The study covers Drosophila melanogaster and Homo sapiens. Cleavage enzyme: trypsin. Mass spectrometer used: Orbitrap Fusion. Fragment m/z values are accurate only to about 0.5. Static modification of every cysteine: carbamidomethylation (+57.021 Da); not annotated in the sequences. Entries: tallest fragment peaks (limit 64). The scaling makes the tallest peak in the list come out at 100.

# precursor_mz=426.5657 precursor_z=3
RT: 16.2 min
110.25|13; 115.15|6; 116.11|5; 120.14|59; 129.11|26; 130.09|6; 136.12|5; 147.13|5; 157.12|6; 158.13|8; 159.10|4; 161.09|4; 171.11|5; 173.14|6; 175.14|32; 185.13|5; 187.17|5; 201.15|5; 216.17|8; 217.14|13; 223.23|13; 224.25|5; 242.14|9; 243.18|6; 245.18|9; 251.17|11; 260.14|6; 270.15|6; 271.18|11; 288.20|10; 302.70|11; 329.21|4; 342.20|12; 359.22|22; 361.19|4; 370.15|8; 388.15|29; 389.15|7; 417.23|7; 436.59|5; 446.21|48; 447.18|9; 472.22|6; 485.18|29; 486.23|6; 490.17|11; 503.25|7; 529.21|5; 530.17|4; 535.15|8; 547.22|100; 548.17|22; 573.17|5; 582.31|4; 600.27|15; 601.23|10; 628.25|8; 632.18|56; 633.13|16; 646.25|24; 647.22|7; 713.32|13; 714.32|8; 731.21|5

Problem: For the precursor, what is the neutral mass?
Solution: Multiplying (m/z − 1.00728) by 3 gives a neutral mass of 1276.675 Da.

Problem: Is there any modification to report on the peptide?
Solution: No modifications to list.

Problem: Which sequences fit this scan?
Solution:
1) SKGDPFVTSALR: 99%

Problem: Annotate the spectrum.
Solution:
m/z 120.14: immonium F
m/z 158.13: y1-NH3
m/z 175.14: y1
m/z 216.17: b2
m/z 245.18: a3
m/z 270.15: y2-H2O
m/z 271.18: y2-NH3
m/z 288.20: y2
m/z 342.20: y3-NH3
m/z 359.22: y3
m/z 370.15: b4-H2O
m/z 388.15: b4
m/z 389.15: b4 M+1
m/z 446.21: y4
m/z 447.18: y4 M+1
m/z 485.18: b5
m/z 486.23: b5 M+1
m/z 503.25: y9 2+
m/z 547.22: y5
m/z 548.17: y5 M+1
m/z 632.18: b6
m/z 633.13: b6 M+1
m/z 646.25: y6
m/z 647.22: y6 M+1
m/z 713.32: b7-H2O

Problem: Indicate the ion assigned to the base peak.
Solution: The peak at m/z 547.22 comes from y5, that is, the last 5 residues (TSALR), charge 1+.